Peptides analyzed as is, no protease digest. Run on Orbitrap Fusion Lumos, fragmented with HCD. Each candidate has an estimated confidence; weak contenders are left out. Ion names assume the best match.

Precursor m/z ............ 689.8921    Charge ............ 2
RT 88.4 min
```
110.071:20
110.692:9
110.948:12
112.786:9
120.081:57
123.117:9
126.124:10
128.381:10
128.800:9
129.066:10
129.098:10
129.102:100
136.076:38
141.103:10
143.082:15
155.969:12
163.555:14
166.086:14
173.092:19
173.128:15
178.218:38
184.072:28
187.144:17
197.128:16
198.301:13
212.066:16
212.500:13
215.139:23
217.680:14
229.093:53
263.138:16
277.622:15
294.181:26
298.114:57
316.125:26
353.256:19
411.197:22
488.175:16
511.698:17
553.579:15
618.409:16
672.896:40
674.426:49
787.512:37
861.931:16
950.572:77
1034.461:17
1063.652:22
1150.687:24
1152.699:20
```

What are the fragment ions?
166.086 -> y1 +F; 294.181 -> y2 +K; 674.426 -> y6; 787.512 -> y7 +L; 950.572 -> y8 +Y; 1063.652 -> y9 +L; 1150.687 -> y10 +S; 229.093 -> b2 +NN; 316.125 -> b3 +S; 212.066 -> b2-NH3; 298.114 -> b3-H2O; 411.197 -> b4-H2O; 120.081 -> imm F; 136.076 -> imm Y

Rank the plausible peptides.
NNSLYLGPILKF - 0.99